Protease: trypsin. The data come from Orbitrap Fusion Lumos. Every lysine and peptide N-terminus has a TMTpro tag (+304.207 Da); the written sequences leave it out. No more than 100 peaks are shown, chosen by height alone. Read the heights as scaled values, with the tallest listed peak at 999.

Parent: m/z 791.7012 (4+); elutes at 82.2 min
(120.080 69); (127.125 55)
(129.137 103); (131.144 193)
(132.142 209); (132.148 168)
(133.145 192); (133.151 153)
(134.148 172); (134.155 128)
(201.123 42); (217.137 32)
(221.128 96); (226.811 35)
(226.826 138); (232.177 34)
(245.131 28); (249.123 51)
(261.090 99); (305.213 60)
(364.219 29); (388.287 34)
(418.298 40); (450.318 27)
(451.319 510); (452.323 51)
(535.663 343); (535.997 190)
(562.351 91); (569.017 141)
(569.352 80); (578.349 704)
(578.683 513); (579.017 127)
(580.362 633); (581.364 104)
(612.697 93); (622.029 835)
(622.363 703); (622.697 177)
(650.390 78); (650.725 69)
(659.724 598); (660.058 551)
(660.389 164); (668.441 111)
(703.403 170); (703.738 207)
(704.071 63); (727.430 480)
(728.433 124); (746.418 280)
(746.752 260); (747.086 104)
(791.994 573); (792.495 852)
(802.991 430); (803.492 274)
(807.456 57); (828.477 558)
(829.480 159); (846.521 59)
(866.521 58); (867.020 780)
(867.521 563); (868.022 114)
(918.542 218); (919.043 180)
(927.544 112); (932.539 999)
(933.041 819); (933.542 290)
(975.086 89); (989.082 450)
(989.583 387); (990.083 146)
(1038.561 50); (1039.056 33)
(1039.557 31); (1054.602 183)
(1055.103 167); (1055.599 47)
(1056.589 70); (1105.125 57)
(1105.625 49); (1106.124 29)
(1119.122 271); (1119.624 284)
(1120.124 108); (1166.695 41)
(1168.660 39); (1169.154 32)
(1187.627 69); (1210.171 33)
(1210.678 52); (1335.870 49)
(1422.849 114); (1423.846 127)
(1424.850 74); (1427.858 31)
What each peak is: imm(F) at 120.080, reporter ion at 127.125, reporter ion at 129.137, reporter ion at 131.144, reporter ion at 132.142, reporter ion at 132.148, reporter ion at 133.145, reporter ion at 133.151, reporter ion at 134.148, reporter ion at 134.155, internal VT at 201.123, internal MI-CO at 217.137, internal TF-CO at 221.128, internal MI at 245.131, internal TF at 249.123, internal ME at 261.090, tag ion at 305.213, y3++ at 364.219, y1 at 451.319, y1 M+1 at 452.323, b9+++ at 535.663, b9+++ M+1 at 535.997, y2-H2O at 562.351, b10+++ at 578.349, b10+++ M+1 at 578.683, b10+++ M+2 at 579.017, y2 at 580.362, y2 M+1 at 581.364, b11+++ at 622.029, b11+++ M+1 at 622.363, b11+++ M+2 at 622.697, b12+++ at 659.724, b12+++ M+1 at 660.058, b12+++ M+2 at 660.389, b6++ at 668.441, b13+++ at 703.403, b13+++ M+1 at 703.738, b13+++ M+2 at 704.071, y3 at 727.430, y3 M+1 at 728.433, b14+++ at 746.418, b14+++ M+1 at 746.752, b14+++ M+2 at 747.086, b9++ at 802.991, b9++ M+1 at 803.492, y4 at 828.477, y4 M+1 at 829.480, b10++ at 867.020, b10++ M+1 at 867.521, b10++ M+2 at 868.022, y5 at 927.544, b11++ at 932.539, b11++ M+1 at 933.041, b11++ M+2 at 933.542, b12++ at 989.082, b12++ M+1 at 989.583, b12++ M+2 at 990.083, b13++ at 1054.602, b13++ M+1 at 1055.103, b13++ M+2 at 1055.599, y6 at 1056.589, b14++ at 1119.122, b14++ M+1 at 1119.624, b14++ M+2 at 1120.124, b15++ at 1168.660, b15++ M+1 at 1169.154, y7 at 1187.627, b16-H2O++ at 1210.171, b16-H2O++ M+1 at 1210.678, b6 at 1335.870
First choice: FKRPVVPGDQMIMEVTFEK
Assignment confidence: very high
Other possibilities: none in contention
Modified residues: only the fixed ones | Elemental formula: C126[13C]21H238N28[15N]6O37S2 | Theoretical neutral mass: 3162.7755 Da | Precursor error: +0.1 ppm | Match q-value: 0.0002 | Precursor neutral mass: 3162.776 Da | Order not fixed by the main ion series: F1-V6, P7-D9